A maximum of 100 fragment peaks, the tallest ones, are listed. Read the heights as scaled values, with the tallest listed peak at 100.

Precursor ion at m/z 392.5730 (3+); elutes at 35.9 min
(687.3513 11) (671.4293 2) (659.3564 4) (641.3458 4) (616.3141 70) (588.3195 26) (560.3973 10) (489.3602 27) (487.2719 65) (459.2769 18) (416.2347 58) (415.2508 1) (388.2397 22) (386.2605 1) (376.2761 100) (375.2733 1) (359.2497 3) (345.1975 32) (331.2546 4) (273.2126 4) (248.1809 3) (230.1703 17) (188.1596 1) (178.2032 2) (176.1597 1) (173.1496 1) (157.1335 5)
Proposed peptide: [TMT6plex]-DAAEAIK[TMT6plex]
Estimated probability: 99%
Molecular formula: C46[13C]8H92N10[15N]2O16; Calculated mass: 1174.6963 Da; Cleavages seen: 6 of 6; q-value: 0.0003; Protein match: Isocitrate dehydrogenase [NADP] cytoplasmic (Idh1, O88844); Protein's organism: Mus musculus; Order taken from the database: none
Fragment assignments: cleaved tag 230.1703, b1 345.1975, y1-17 359.2497, y1 376.2761, a2 388.2397, b2 416.2347, a3 459.2769, b3 487.2719, y2 489.3602, y3 560.3973, a4 588.3195, b4 616.3141, a5 659.3564, y4-18 671.4293, b5 687.3513

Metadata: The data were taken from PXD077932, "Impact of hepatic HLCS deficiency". The sample was obtained from Mus musculus. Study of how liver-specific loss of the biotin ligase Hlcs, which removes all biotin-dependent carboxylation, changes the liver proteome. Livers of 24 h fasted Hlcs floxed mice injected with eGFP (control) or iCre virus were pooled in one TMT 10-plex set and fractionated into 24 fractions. Experimental condition: run type: fraction series; material: liver; genotype: Hlcs floxed; time: 24 h fasted; tmt mix: eGFP-injected control and iCre-injected Hlcs liver knockout; fraction: 18. Proteins were subjected to digestion with trypsin. Data were collected with HCD fragmentation on Orbitrap Fusion Lumos.